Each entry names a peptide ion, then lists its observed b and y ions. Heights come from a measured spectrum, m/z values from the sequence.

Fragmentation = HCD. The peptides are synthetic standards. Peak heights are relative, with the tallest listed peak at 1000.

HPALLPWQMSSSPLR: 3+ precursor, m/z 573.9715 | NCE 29
175.1190; 80 y1
235.1190; 120 b2
315.1921; 200 b6(2+)
385.2558; 100 y3
408.2318; 140 b7(2+)
419.2401; 120 b4
453.2291; 20 y8(2+)
472.2878; 150 y4
532.3242; 1000 b5
537.7813; 20 b9(2+)
559.3198; 290 y5
594.7952; 50 y10(2+)
629.3770; 140 b6
646.3519; 830 y6
777.3923; 830 y7
815.4563; 290 b7
905.4509; 220 y8
943.5148; 180 b8
1091.5303; 30 y9

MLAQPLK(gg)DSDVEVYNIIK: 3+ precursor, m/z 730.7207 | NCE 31
147.1128; 90 y1
245.1318; 480 b2
260.1969; 120 y2
316.1689; 210 b3
373.2809; 40 y3
444.2275; 120 b4
487.3239; 70 y4
541.2803; 20 b5
549.7842; 10 b9(2+)
650.3872; 180 y5
654.3643; 30 b6
749.4556; 170 y6
768.8989; 120 y12(2+)
825.4409; 60 y13(2+)
873.9673; 1000 y14(2+)
878.4982; 260 y7
973.5151; 40 y16(2+)
977.5666; 80 y8
1011.5292; 10 b8
1030.0571; 20 y17(2+)
1092.5935; 50 y9
1098.5612; 30 b9
1179.6256; 80 y10
1294.6525; 120 y11
1536.7904; 20 y12
1746.9272; 10 y14

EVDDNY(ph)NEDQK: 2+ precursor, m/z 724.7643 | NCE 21
147.1128; 210 y1
229.1183; 300 b2
275.1714; 270 y2
344.1452; 70 b3
390.1983; 290 y3
459.1722; 50 b4
495.6819; 80 y7(2+)
519.2409; 160 y4
553.1953; 270 y8(2+)
573.2151; 70 b5
610.7088; 1000 y9(2+)
633.2839; 470 y5
660.2430; 90 y10(2+)
816.2448; 50 b6
876.3135; 360 y6
930.2877; 20 b7
990.3564; 250 y7
1059.3303; 60 b8
1105.3834; 230 y8
1174.3572; 100 b9
1220.4103; 580 y9
1302.4158; 30 b10

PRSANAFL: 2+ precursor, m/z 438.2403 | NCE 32
132.1019; 230 y1
254.1611; 30 b2
263.6403; 90 b5(2+)
279.1703; 110 y2
299.1588; 40 b6(2+)
412.2303; 30 b4
526.2732; 320 b5
597.3104; 1000 b6
744.3787; 230 b7

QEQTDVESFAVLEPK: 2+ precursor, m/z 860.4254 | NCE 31
147.1128; 80 y1
244.1656; 1000 y2
258.1085; 340 b2
373.2082; 150 y3
386.1670; 170 b3
486.2922; 290 y4
487.2147; 30 b4
585.3607; 150 y5
602.2416; 50 b5
656.3978; 180 y6
701.3101; 30 b6
731.8748; 10 y13(2+)
803.4662; 120 y7
890.4982; 360 y8
917.3847; 10 b8
1019.5408; 580 y9
1118.6093; 250 y10
1135.4902; 20 b10
1233.6361; 300 y11
1334.6838; 290 y12
1462.7424; 140 y13